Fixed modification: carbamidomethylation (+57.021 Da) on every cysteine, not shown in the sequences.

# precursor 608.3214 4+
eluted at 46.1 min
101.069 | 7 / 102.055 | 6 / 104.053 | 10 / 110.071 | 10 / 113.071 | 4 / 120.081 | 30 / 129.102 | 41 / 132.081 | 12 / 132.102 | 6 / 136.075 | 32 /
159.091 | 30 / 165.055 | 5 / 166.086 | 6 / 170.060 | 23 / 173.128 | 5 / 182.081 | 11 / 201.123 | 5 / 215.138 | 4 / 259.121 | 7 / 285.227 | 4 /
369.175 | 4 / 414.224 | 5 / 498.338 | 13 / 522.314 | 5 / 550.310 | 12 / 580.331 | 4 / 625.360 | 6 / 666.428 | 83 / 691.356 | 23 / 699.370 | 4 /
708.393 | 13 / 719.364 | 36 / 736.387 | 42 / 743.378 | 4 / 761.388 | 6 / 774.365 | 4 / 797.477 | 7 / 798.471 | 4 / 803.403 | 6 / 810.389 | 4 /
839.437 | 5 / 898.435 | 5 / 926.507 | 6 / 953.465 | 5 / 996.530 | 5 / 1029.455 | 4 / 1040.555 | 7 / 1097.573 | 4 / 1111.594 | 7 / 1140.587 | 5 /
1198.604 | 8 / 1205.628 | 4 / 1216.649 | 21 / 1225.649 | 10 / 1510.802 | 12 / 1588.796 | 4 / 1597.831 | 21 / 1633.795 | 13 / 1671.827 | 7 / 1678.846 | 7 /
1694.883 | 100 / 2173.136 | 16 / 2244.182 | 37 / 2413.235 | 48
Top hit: WARPPQPSGVDKANEMPAPRIL [0.99]
Elemental formula: C108H172N32O30S
Bond coverage: 13 of 21
Protein: Sulfotransferase 1C2 (Sult1c2, Q9D939)
Taxon: Mus musculus
Order not fixed by the main ion series: P4-Q6, G9-K12, P17-A18, P19-I21
Assigned peaks:
| m/z | ion |
|---|---|
| 101.069 | imm. Q |
| 102.055 | imm. E |
| 104.053 | imm. M |
| 132.102 | y1 |
| 159.091 | imm. W |
| 414.224 | b3 |
| 498.338 | y4 |
| 666.428 | y6 |
| 708.393 | a6 |
| 719.364 | b6-NH3 |
| 736.387 | b6 |
| 797.477 | y7 |
| 839.437 | y16-NH3²⁺ |
| 926.507 | y8 |
| 1040.555 | y9 |
| 1111.594 | y10 |
| 1510.802 | y14 |
| 1597.831 | y15 |
| 1633.795 | b15 |
| 1694.883 | y16 |
| 2173.136 | y20 |
| 2244.182 | y21 |

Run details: Taxonomy: Mus musculus. Sample details: extract: 80% acetonitrile supernatant, HLB solid phase extraction, reduced and alkylated peptides. These peptides were analyzed without prior protease digestion. Measurements were performed with Q Exactive as the instrument.